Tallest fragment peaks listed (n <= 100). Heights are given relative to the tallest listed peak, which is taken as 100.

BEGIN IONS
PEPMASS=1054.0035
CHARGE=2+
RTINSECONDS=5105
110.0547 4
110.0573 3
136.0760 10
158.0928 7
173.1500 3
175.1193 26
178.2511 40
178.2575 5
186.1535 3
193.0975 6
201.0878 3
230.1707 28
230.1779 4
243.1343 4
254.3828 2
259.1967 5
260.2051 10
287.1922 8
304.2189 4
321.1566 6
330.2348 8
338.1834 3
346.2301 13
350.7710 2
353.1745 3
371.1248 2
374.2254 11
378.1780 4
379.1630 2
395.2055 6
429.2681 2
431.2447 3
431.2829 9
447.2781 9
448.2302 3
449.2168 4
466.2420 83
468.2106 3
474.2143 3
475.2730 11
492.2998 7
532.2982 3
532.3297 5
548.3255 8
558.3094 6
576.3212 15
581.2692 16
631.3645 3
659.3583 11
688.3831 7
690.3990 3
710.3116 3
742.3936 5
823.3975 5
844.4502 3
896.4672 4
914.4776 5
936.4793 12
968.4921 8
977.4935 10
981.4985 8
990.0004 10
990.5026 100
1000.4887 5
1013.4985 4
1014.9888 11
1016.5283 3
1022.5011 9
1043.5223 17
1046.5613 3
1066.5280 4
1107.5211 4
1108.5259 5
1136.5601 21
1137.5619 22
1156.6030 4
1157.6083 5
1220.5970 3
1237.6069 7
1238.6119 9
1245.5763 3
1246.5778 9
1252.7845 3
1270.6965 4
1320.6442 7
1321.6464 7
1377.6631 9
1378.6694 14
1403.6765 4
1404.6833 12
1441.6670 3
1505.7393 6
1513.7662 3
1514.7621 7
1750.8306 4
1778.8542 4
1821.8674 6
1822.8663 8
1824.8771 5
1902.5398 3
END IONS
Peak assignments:
136.0760	Imm-Y
158.0928	y1-NH3
175.1193	y1
230.1707	whole tag
259.1967	a1
287.1922	b1
321.1566	y2-NH3
338.1834	y2
346.2301	a2
374.2254	b2
378.1780	y3-NH3
395.2055	y3
447.2781	a3
448.2302	y4-H2O
449.2168	y4-NH3
466.2420	y4
475.2730	b3
548.3255	a4
558.3094	b4-H2O
576.3212	b4
581.2692	y5
659.3583	b5-CH4SO
710.3116	y6
823.3975	y7
936.4793	y8
1107.5211	b9-CH4SO
1108.5259	b9-CH4SO M+1
1136.5601	y10
1137.5619	y10 M+1
1237.6069	y11
1238.6119	y11 M+1
1320.6442	y12-CH4SO
1321.6464	y12-CH4SO M+1
Best hit: [TMT6plex]-GSTTM[Oxidation]M[Oxidation]TAEILEDAGYR
Conf.: secure
Close rivals: nothing close
Mods: a TMT 6/10/11-plex tag on the N-terminus, oxidation on M5 and oxidation on M6
Elemental formula: C84[13C]4H144N21[15N]O33S2
Theoretical neutral mass: 2105.9812 Da
Precursor error: +5.3 ppm
Matched intensity: 45%
Bonds covered: 14 of 16
From protein: tetrahydrofolate synthase (Dhaf_4360, B8FVG3)
Residues: 76-92
Taxon: Desulfitobacterium hafniense
Precursor neutral mass: 2105.992 Da
Residues whose order the peaks leave open: A8-E9

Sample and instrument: The sample originates from Desulfitobacterium hafniense DCB-2. The enzyme used for digestion was trypsin. Data were collected with HCD fragmentation on Orbitrap Fusion Lumos.